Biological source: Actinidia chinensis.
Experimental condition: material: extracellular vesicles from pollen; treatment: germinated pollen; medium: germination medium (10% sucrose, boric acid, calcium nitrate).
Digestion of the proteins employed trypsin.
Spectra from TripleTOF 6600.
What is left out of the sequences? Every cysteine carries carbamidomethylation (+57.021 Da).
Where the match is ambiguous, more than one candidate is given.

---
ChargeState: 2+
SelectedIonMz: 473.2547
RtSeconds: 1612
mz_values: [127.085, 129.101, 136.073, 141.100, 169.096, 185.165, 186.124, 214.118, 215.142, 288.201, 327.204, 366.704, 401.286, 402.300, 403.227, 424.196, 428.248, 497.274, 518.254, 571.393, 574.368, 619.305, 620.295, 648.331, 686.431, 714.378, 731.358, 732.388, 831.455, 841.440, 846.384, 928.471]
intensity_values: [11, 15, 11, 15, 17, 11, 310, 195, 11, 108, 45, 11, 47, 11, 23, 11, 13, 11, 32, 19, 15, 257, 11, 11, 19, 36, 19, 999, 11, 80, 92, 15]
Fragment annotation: y2 +LR = 288.201; y3 +D = 403.227; y4 +D = 518.254; y5 +T = 619.305; y6 +L = 732.388; y6 2+ = 366.704; y7 +V = 831.455; b2 +NV = 214.118; b3 +L = 327.204; b4 +T = 428.248; y6-H2O = 714.378; a2 = 186.124
Putative peptide: NVLTDDLR (confidence 99%)
Elemental formula: C39H68N12O15
Calculated monoisotopic mass: 944.4927 Da
Precursor mass error: +2.3 ppm
Explained intensity: 82%
Bonds covered: 6 of 7
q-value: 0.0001
Protein's organism: Actinidia chinensis
Neutral mass: 944.495 Da